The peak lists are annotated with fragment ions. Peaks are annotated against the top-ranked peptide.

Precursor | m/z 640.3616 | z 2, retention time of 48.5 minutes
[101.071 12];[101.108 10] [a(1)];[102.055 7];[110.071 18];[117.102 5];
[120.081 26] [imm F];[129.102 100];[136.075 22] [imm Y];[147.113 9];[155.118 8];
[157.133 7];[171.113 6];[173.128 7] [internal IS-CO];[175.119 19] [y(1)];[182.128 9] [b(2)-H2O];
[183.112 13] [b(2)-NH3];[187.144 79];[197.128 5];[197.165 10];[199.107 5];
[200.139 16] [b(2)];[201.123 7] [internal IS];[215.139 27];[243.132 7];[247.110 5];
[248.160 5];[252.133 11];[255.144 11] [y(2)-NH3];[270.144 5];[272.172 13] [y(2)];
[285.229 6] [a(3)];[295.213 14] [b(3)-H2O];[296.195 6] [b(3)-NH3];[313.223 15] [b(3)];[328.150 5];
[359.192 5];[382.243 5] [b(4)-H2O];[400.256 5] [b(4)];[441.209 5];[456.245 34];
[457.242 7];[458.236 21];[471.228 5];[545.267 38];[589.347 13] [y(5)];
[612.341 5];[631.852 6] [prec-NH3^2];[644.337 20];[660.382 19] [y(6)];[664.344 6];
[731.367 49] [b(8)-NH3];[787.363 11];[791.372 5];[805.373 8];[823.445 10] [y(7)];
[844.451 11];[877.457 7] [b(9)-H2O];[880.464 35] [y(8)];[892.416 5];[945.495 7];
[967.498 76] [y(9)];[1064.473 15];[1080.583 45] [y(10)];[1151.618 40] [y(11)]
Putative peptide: KAISGYAGFIPR 0.99
Modifications: none
Formula: C60H94N16O15
Protein match: Ciliary microtubule inner protein 2A (CIMIP2A, Q6J272)
Protein positions: 214-225
Precursor neutral mass: 1278.709 Da
Order not shown by the fragments: G8-I10

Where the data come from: Taxonomy: Homo sapiens. Recorded for this sample: material: ejaculated spermatozoa. The protease here was trypsin. Fragmentation mode: HCD.